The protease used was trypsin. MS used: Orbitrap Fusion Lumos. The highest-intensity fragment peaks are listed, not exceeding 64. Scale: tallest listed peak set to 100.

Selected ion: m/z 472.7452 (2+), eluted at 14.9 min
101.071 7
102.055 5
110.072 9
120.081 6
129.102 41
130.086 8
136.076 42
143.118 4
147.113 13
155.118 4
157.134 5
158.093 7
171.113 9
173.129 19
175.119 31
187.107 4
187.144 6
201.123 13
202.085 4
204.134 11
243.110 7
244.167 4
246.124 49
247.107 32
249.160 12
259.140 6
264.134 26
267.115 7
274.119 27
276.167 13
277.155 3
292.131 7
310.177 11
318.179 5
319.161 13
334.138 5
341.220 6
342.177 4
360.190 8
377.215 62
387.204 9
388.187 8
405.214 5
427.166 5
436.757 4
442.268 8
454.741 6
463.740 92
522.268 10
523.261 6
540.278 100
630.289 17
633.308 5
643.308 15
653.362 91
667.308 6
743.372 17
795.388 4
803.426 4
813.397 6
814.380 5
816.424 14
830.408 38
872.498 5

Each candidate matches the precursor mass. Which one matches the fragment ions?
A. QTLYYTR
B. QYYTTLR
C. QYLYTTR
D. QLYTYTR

Answer: C (QYLYTTR).

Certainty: secure
Peak labels:
- 101.071: a1
- 136.076: Y immonium
- 158.093: y1-NH3
- 175.119: y1
- 249.160: internal YL-CO
- 259.140: y2-NH3
- 264.134: a2
- 274.119: b2-H2O
- 276.167: y2
- 277.155: internal YL
- 292.131: b2
- 318.179: y5-H2O++
- 360.190: y3-NH3
- 377.215: y3
- 387.204: b3-H2O
- 388.187: b3-NH3
- 405.214: b3
- 463.740: precursor-H2O++
- 522.268: y4-H2O
- 540.278: y4
- 653.362: y5
- 816.424: y6